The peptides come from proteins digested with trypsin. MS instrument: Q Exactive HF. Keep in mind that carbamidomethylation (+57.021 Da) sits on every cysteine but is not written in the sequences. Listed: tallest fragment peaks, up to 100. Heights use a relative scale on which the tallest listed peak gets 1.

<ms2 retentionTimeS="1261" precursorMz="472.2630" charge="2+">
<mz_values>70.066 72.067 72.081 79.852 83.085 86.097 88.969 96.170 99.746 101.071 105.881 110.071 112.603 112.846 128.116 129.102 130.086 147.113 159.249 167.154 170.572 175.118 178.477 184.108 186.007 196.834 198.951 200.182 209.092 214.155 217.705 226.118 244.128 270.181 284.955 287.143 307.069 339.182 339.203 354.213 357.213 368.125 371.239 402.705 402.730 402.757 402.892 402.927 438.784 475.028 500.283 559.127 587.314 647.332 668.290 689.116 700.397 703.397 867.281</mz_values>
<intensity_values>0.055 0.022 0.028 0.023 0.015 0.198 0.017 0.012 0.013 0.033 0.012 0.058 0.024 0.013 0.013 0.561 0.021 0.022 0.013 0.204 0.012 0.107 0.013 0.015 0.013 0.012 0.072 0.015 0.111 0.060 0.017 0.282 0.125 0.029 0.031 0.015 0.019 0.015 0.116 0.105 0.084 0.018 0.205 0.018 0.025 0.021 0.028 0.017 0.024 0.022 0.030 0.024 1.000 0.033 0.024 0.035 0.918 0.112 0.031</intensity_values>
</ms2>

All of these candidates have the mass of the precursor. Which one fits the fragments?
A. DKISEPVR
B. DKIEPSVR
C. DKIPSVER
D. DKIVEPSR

Select A (DKISEPVR).

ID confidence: confident
Fragment assignments:
175.118: y1
371.239: y3
500.283: y4
587.314: y5
700.397: y6
244.128: b2
357.213: b3
287.143: b5²⁺
354.213: y3-NH3
226.118: b2-H2O
339.203: b3-H2O
70.066: imm P
72.081: imm V
86.097: imm L/I